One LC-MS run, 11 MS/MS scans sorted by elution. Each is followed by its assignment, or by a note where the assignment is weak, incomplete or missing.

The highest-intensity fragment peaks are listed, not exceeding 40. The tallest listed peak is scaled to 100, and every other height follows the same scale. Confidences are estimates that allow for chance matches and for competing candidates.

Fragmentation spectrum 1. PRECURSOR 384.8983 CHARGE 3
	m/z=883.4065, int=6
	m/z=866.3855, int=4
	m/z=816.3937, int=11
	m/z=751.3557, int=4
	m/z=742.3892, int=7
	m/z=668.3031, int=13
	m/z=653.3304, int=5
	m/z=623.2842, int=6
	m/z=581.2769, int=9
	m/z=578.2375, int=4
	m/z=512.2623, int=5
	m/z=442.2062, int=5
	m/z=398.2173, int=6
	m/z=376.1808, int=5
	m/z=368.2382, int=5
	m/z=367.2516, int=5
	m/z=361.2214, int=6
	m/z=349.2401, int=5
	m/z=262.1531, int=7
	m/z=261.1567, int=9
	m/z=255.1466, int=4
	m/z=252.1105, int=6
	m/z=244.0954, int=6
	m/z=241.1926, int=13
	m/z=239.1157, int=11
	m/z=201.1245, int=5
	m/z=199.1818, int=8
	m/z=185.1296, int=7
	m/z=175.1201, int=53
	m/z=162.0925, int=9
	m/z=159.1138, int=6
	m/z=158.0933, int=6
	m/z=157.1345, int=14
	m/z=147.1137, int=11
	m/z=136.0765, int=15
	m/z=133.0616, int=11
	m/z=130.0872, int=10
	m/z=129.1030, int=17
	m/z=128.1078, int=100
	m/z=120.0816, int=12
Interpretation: LLALADK[Carbamidomethyl]HSK, 0.20 or LLALADKH[Carbamidomethyl]SK, 0.15 or another sequence or form, 0.65
The site of the modification is ambiguous.
Peak annotations for the first candidate: 129.1030 (y1-H2O), 147.1137 (y1), 130.0872 (y1-NH3), 199.1818 (a2), 742.3892 (y6), 653.3304 (y5-H2O)

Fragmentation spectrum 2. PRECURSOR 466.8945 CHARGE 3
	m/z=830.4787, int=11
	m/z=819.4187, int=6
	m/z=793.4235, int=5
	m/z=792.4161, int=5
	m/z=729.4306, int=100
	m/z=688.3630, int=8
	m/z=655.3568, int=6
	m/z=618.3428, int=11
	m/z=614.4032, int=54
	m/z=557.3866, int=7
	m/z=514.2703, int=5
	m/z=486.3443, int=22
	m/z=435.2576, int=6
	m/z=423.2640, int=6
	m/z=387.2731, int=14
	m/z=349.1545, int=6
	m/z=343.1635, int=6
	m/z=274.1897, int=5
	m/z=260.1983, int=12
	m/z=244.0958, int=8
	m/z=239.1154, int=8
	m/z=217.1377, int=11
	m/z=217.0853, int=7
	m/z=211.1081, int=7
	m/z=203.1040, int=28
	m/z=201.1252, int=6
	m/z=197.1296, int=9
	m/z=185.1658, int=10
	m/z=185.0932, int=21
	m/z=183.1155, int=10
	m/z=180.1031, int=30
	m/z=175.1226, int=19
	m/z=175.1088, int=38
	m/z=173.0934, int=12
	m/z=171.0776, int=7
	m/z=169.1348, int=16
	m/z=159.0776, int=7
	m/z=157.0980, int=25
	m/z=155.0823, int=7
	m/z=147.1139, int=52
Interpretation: IM[Oxidation]NTEHTMYLK as its M+2 isotope, 0.65 or another sequence or form, 0.35
Peak annotations: 147.1139 (y1), 260.1983 (y2), 197.1296 (b2-CH4SO), 655.3568 (y5), 423.2640 (y3), 793.4235 (y6 13C), 792.4161 (y6)

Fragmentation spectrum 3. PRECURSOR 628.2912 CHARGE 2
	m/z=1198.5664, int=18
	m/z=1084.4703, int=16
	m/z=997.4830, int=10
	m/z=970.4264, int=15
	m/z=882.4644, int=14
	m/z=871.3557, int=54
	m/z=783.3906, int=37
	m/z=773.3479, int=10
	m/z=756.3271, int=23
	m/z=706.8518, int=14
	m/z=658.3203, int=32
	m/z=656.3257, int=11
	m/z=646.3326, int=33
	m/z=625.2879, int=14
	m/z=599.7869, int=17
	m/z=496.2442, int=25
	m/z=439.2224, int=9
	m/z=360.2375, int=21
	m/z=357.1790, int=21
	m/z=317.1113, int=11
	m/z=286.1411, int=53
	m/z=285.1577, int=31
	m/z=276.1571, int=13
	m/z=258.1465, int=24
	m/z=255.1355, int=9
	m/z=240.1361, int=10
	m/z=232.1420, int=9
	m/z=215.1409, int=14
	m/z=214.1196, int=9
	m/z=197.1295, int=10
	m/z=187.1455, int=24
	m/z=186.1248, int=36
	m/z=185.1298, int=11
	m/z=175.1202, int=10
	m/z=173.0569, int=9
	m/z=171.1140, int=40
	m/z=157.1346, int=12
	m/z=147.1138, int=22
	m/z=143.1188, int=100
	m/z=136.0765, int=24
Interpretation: GLNVDMEGYEK as its M+1 isotope, 0.99
Peak annotations: 143.1188 (a2), 871.3557 (y7), 171.1140 (b2), 186.1248 (internal NV-CO), 285.1577 (b3), 496.2442 (y4), 258.1465 (y2-H2O), 136.0765 (immonium Y), 756.3271 (y6), 147.1138 (y1), 1084.4703 (y9), 970.4264 (y8), 625.2879 (y5), 276.1571 (y2), 214.1196 (internal NV), 439.2224 (y3)

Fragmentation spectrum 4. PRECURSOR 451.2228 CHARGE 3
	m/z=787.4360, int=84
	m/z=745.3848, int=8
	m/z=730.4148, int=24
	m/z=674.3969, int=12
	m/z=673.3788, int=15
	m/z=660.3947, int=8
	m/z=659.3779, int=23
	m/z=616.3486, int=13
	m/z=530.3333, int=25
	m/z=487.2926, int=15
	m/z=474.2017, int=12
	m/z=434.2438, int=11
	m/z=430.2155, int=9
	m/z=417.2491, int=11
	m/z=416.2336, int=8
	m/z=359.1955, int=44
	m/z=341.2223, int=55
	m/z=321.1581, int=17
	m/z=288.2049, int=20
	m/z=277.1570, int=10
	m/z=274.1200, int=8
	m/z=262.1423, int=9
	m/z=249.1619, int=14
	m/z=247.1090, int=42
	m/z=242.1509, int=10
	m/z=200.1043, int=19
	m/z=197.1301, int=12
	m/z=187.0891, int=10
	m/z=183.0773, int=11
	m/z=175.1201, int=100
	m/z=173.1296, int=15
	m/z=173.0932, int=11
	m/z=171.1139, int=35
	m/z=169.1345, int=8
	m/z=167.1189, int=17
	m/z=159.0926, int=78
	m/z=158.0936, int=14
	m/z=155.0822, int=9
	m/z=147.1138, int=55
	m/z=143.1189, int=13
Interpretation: QYEAWWKPDK as its M+1 isotope, 0.99
Peak annotations: 159.0926 (immonium W), 147.1138 (y1), 359.1955 (y3), 673.3788 (y5), 487.2926 (y4), 474.2017 (b4-H2O), 262.1423 (y2), 274.1200 (b2-H2O)

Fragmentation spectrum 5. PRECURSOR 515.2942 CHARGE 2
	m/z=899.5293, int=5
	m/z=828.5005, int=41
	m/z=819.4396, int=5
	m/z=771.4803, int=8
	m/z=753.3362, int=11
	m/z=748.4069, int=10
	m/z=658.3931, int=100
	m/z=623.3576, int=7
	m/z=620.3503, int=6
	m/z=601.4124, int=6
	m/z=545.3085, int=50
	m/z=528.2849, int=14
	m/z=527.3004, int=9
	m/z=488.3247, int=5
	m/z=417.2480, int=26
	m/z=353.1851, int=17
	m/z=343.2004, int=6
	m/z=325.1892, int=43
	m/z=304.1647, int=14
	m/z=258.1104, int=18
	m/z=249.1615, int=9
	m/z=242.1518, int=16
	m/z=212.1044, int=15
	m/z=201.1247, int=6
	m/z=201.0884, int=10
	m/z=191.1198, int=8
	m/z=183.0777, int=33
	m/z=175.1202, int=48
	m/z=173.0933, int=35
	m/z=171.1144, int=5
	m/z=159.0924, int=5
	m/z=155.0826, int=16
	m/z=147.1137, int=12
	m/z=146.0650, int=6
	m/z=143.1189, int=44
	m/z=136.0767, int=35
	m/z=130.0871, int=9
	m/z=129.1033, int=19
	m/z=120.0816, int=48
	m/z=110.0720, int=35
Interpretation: EAGILQIER as its M+1 isotope, 0.99
Peak annotations: 658.3931 (y5), 545.3085 (y4), 175.1202 (y1), 143.1189 (internal GI-CO), 828.5005 (y7), 173.0933 (a2), 183.0777 (b2-H2O), 417.2480 (y3), 258.1104 (b3), 353.1851 (b4-H2O), 242.1518 (internal LQ), 528.2849 (y4-NH3), 304.1647 (y2), 201.0884 (b2), 527.3004 (y4-H2O), 771.4803 (y6), 899.5293 (y8), 171.1144 (internal GI)

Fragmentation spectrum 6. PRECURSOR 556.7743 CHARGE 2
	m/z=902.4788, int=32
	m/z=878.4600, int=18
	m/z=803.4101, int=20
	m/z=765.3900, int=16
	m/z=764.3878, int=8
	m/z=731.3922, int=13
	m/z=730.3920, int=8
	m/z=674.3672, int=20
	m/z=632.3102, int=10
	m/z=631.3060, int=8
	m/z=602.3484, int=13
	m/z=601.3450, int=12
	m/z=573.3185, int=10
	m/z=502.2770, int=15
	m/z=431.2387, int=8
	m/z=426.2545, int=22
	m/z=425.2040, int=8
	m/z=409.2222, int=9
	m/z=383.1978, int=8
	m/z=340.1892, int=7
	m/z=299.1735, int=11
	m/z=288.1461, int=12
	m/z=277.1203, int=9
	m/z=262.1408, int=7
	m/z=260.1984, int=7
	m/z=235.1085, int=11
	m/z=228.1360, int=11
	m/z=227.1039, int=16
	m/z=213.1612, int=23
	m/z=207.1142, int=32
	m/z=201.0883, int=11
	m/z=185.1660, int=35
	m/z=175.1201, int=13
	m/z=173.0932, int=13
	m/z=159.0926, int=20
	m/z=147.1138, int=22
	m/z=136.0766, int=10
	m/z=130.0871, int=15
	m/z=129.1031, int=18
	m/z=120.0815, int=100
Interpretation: EAFPEIYDK as its M+1 isotope, 0.85 or another sequence or form, 0.15
Peak annotations: 120.0815 (immonium F), 147.1138 (y1), 129.1031 (y1-H2O), 765.3900 (y6 13C), 130.0871 (y1-NH3), 173.0932 (a2), 201.0883 (b2), 136.0766 (immonium Y), 425.2040 (y3), 764.3878 (y6), 340.1892 (internal PEI), 262.1408 (y2)

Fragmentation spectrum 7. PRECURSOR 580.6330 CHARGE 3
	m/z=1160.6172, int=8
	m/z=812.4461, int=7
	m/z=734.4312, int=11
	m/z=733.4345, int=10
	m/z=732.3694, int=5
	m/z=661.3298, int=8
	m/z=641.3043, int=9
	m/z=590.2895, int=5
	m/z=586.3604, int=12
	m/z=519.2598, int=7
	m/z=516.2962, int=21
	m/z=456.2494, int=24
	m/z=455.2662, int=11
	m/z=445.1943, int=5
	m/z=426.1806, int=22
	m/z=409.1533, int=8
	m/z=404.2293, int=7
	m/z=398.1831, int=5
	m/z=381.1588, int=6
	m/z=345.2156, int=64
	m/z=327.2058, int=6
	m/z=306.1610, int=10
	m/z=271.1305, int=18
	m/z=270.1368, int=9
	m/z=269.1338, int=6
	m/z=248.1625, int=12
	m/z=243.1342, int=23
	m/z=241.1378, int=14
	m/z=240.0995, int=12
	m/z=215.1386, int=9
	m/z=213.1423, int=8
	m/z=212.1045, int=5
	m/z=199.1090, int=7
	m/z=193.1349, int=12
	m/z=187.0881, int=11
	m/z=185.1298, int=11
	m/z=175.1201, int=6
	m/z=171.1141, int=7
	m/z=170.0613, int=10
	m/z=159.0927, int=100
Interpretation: WSPAHPALFAAADAASR as its M+1 isotope, 0.90
Peak annotations: 159.0927 (immonium W), 306.1610 (internal PAH), 661.3298 (y7), 1160.6172 (y12), 404.2293 (y4), 519.2598 (y5), 175.1201 (y1), 732.3694 (y8), 590.2895 (y6)

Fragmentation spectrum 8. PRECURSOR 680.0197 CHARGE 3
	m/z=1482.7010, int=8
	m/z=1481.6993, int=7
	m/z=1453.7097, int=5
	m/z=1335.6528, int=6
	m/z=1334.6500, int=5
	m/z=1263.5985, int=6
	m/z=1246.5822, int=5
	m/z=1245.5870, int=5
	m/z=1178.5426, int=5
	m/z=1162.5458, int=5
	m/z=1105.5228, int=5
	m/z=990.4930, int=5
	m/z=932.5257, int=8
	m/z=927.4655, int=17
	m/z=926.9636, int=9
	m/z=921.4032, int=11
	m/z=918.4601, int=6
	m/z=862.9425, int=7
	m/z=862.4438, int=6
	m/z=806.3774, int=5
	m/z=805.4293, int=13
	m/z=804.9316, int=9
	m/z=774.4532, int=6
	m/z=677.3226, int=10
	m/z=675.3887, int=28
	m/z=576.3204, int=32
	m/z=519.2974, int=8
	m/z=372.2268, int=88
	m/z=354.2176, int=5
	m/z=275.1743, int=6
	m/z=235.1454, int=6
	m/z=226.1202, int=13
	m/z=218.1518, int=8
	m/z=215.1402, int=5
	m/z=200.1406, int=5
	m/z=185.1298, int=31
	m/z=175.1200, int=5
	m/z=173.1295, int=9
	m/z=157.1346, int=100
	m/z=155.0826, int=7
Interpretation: ALEDYRIEN[Deamidated]GTVVGFPGAK as its M+1 isotope, 0.90
Peak annotations: 157.1346 (a2), 372.2268 (y4), 576.3204 (y6), 185.1298 (b2), 675.3887 (y7), 927.4655 (y17^2+ 13C), 226.1202 (internal PGA), 805.4293 (y15^2+ 13C), 804.9316 (y15^2+), 926.9636 (y17^2+), 218.1518 (y2), 519.2974 (y5), 932.5257 (y10), 155.0826 (internal PG), 862.9425 (y16^2+ 13C), 774.4532 (y8), 275.1743 (y3), 918.4601 (y17-NH3^2+), 862.4438 (y16^2+), 1263.5985 (b11), 200.1406 (y2-H2O), 1246.5822 (b11-H2O 13C), 1162.5458 (b10), 990.4930 (b8), 354.2176 (y4-H2O), 1105.5228 (b9), 1245.5870 (b11-H2O)

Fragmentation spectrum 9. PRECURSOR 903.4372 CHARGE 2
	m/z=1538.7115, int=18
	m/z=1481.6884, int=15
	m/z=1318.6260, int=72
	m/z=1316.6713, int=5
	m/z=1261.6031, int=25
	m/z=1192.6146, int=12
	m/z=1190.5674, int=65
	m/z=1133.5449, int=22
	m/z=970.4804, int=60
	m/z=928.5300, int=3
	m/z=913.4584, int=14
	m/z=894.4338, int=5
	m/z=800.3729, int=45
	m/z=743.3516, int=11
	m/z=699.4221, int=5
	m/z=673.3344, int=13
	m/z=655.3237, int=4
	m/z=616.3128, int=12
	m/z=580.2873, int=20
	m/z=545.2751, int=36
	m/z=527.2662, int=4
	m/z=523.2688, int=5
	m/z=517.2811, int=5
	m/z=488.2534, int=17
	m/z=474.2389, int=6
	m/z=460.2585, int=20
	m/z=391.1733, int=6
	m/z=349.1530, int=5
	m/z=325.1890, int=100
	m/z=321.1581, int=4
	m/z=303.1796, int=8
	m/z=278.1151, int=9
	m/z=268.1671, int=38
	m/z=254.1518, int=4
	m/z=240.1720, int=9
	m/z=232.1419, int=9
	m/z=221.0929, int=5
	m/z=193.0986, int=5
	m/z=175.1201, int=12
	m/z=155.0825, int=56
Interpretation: [Delta:H(2)C(2)]-AGLGYGAGYGLGYGGYAGR, 0.90
Peak annotations: 325.1890 (b4), 1318.6260 (y14), 1190.5674 (y12), 970.4804 (y10), 155.0825 (b2), 800.3729 (y8), 268.1671 (b3), 545.2751 (b6), 1261.6031 (y13), 1133.5449 (y11), 460.2585 (a5), 580.2873 (y6), 1538.7115 (y16), 488.2534 (b5), 1481.6884 (y15), 913.4584 (y9), 673.3344 (b8), 616.3128 (b7), 175.1201 (y1), 743.3516 (y7), 232.1419 (y2), 240.1720 (a3), 278.1151 (internal GYG), 303.1796 (y3), 517.2811 (a6), 193.0986 (internal GY-CO), 523.2688 (y5), 349.1530 (internal GYGA), 221.0929 (internal GY), 894.4338 (prec-H2O^2+), 655.3237 (b8-H2O), 527.2662 (b6-H2O)

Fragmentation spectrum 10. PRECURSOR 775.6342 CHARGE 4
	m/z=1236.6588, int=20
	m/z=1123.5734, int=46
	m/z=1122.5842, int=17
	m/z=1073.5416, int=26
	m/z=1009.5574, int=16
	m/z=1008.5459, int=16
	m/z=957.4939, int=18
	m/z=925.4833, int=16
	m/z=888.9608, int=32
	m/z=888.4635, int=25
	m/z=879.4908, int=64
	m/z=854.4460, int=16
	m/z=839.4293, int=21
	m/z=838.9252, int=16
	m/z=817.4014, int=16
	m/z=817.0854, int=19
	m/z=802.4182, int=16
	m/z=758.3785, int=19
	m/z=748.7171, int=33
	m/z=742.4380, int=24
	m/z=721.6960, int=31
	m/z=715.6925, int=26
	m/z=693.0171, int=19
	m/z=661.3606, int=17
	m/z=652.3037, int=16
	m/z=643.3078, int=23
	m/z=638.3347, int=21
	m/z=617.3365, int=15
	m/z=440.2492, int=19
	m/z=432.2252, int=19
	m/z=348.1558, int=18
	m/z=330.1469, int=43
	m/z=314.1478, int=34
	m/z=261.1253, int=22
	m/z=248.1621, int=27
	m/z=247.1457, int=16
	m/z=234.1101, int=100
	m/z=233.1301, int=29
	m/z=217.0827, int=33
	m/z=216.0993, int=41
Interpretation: FRVEPLHPDQDQTLVHYSVWPYSASQ, 0.90
Peak annotations: 234.1101 (y2), 879.4908 (b7), 330.1469 (internal PYS-H2O), 216.0993 (y2-H2O), 217.0827 (y2-NH3), 888.9608 (b15^2+ 13C), 721.6960 (b18^3+), 233.1301 (internal PY-CO), 888.4635 (b15^2+), 742.4380 (b6), 261.1253 (internal PY), 839.4293 (b14^2+ 13C), 638.3347 (b16^3+), 440.2492 (b7^2+), 348.1558 (internal PYS), 1122.5842 (b19-H2O^2+), 652.3037 (y6), 838.9252 (b14^2+)

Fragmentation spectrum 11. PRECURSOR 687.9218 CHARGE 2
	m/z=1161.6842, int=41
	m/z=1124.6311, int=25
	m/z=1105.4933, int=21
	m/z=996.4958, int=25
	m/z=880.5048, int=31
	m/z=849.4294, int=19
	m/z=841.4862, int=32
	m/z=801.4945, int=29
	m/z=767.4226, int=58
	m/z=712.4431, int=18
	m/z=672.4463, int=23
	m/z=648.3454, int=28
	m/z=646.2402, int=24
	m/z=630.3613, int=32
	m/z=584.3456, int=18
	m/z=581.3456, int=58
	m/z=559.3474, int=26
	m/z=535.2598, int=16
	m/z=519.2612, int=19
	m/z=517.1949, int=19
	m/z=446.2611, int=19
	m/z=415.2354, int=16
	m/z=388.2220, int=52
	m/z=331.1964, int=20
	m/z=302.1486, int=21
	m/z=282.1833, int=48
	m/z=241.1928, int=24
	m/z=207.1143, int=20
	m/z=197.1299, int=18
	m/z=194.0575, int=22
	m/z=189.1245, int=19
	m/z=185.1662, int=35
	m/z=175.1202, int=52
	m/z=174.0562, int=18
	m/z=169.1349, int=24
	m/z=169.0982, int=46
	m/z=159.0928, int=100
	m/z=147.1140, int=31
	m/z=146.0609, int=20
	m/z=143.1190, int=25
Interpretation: VLPALLHALEAAR as its M+1 isotope, 0.90
Peak annotations: 767.4226 (y7), 581.3456 (y11^2+), 175.1202 (y1), 282.1833 (internal LPA), 1161.6842 (y11), 185.1662 (a2), 630.3613 (y6), 880.5048 (y8)

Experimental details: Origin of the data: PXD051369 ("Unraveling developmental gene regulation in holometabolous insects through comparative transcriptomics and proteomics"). Source organism: Bombyx mori. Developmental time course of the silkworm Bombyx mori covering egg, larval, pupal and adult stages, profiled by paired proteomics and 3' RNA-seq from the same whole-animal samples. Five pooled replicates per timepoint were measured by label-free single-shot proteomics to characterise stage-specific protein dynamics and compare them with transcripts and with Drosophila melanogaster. Protein digestion was performed with trypsin. These are HCD spectra acquired on Orbitrap Exploris 480.